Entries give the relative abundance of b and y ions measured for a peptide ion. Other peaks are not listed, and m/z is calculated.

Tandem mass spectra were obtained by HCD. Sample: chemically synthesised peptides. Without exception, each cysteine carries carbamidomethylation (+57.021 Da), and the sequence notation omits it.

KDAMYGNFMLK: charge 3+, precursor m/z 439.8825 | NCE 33
1) 147.113=84 = y1
2) 244.129=58 = b2
3) 260.197=65 = y2
4) 315.166=33 = b3
5) 391.237=47 = y3
6) 446.207=100 = b4
7) 538.306=54 = y4
8) 609.270=14 = b5
9) 652.349=23 = y5
10) 666.292=9 = b6
11) 709.370=50 = y6
12) 780.334=9 = b7
13) 872.433=9 = y7
14) 927.403=4 = b8

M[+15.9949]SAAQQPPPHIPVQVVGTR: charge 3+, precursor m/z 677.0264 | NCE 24
1) 175.119=1 = y1
2) 235.075=17 = b2
3) 306.112=11 = b3
4) 333.188=1 = y3
5) 377.149=8 = b4
6) 428.256=5 = y8++
7) 432.257=1 = y4
8) 484.798=2 = y9++
9) 505.208=5 = b5
10) 531.245=6 = b10++
11) 531.325=1 = y5
12) 553.327=1 = y10++
13) 587.787=8 = b11++
14) 601.854=4 = y11++
15) 633.266=15 = b6
16) 650.380=16 = y12++
17) 659.383=1 = y6
18) 698.907=100 = y13++
19) 730.319=2 = b7
20) 758.452=1 = y7
21) 762.936=5 = y14++
22) 799.411=1 = b15++
23) 826.965=10 = y15++
24) 855.505=23 = y8
25) 862.484=25 = y16++
26) 898.002=16 = y17++
27) 941.518=6 = y18++
28) 968.589=2 = y9
29) 1061.483=1 = b10
30) 1105.648=1 = y10
31) 1174.567=1 = b11
32) 1202.700=1 = y11
33) 1299.753=1 = y12
34) 1396.806=1 = y13

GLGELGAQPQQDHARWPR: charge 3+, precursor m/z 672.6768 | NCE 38
1) 171.113=52 = b2
2) 175.119=77 = y1
3) 228.134=54 = b3
4) 272.172=31 = y2
5) 357.177=21 = b4
6) 411.728=72 = y6++
7) 458.251=25 = y3
8) 527.282=8 = b6
9) 645.826=96 = y10++
10) 701.839=16 = b14++
11) 709.855=13 = y11++
12) 745.374=21 = y12++
13) 773.885=100 = y13++
14) 822.448=50 = y6
15) 823.431=21 = b9
16) 830.427=74 = y14++
17) 923.459=25 = y16++

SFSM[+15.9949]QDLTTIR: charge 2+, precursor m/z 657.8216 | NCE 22
1) 175.119=13 = y1
2) 235.108=18 = b2
3) 288.203=7 = y2
4) 322.140=7 = b3
5) 389.251=17 = y3
6) 423.738=1 = y7++
7) 469.175=6 = b4
8) 490.298=24 = y4
9) 497.255=14 = y8++
10) 540.771=100 = y9++
11) 597.234=5 = b5
12) 603.382=12 = y5
13) 614.306=8 = y10++
14) 712.261=5 = b6
15) 718.409=21 = y6
16) 825.345=5 = b7
17) 846.468=26 = y7
18) 926.392=3 = b8
19) 993.503=8 = y8
20) 1027.440=1 = b9
21) 1080.535=26 = y9
22) 1140.524=2 = b10

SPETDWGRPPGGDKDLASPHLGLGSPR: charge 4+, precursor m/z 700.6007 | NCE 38
1) 175.119=12 = y1
2) 185.092=60 = b2
3) 272.172=10 = y2
4) 314.135=21 = b3
5) 359.204=4 = y3
6) 415.182=5 = b4
7) 416.225=17 = y4
8) 418.741=32 = y8++
9) 467.267=34 = y9++
10) 510.783=7 = y10++
11) 529.309=11 = y5
12) 530.209=7 = b5
13) 546.301=3 = y11++
14) 586.331=100 = y6
15) 591.980=1 = y18+++
16) 602.844=8 = y12++
17) 624.331=3 = y19+++
18) 660.357=4 = y13++
19) 695.371=6 = y21+++
20) 699.415=65 = y7
21) 724.404=4 = y14++
22) 757.398=12 = y22+++
23) 795.740=5 = y23+++
24) 798.358=2 = b15++
25) 829.423=9 = y24+++
26) 836.474=22 = y8
27) 843.410=2 = b25+++
28) 872.437=5 = y25+++
29) 887.466=4 = y18++
30) 929.411=4 = b8
31) 933.526=40 = y9
32) 935.992=8 = y19++
33) 1020.559=19 = y10
34) 1091.596=12 = y11
35) 1204.680=3 = y12
36) 1319.707=4 = y13

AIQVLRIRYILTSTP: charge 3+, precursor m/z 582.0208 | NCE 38
1) 116.071=100 = y1
2) 185.128=6 = b2
3) 217.118=7 = y2
4) 313.187=10 = b3
5) 412.255=3 = b4
6) 475.817=7 = b8++
7) 557.348=4 = b9++
8) 613.890=11 = b10++
9) 670.432=12 = b11++
10) 681.441=2 = b6
11) 720.956=14 = b12++
12) 764.472=18 = b13++
13) 780.467=2 = y13++
14) 814.996=9 = b14++

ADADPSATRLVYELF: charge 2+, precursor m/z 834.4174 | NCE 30
1) 166.086=71 = y1
2) 187.071=61 = b2
3) 258.108=40 = b3
4) 279.170=100 = y2
5) 373.135=70 = b4
6) 648.353=17 = y11++
7) 695.336=22 = b13++
8) 1040.578=22 = y8
9) 1097.559=66 = b11
10) 1111.615=25 = y9
11) 1198.647=20 = y10
12) 1260.622=22 = b12
13) 1295.699=78 = y11
14) 1389.664=59 = b13

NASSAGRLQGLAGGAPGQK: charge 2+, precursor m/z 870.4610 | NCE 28
1) 147.113=3 = y1
2) 186.087=2 = b2
3) 429.246=100 = y4
4) 500.283=8 = y5
5) 614.326=14 = y7
6) 620.823=3 = b14++
7) 644.311=3 = b7
8) 655.370=4 = y14++
9) 685.363=12 = y8
10) 757.395=3 = b8
11) 777.921=9 = y17++
12) 855.468=10 = y10
13) 885.454=14 = b9
14) 942.475=4 = b10
15) 1055.559=8 = b11
16) 1126.596=12 = b12
17) 1183.618=4 = b13
18) 1240.639=4 = b14
19) 1311.676=70 = b15

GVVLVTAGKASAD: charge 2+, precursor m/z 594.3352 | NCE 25
1) 134.045=6 = y1
2) 157.097=9 = b2
3) 205.082=13 = y2
4) 256.166=65 = b3
5) 292.114=3 = y3
6) 360.680=1 = y8++
7) 363.151=2 = y4
8) 369.250=62 = b4
9) 448.782=1 = b10++
10) 466.756=3 = y10++
11) 468.318=34 = b5
12) 491.246=6 = y5
13) 492.298=1 = b11++
14) 516.290=6 = y11++
15) 527.816=1 = b12++
16) 548.267=48 = y6
17) 569.366=10 = b6
18) 619.305=33 = y7
19) 640.403=7 = b7
20) 697.424=1 = b8
21) 720.352=100 = y8
22) 819.421=50 = y9
23) 825.519=1 = b9
24) 896.556=5 = b10
25) 932.505=23 = y10
26) 983.588=9 = b11
27) 1031.573=4 = y11
28) 1054.625=1 = b12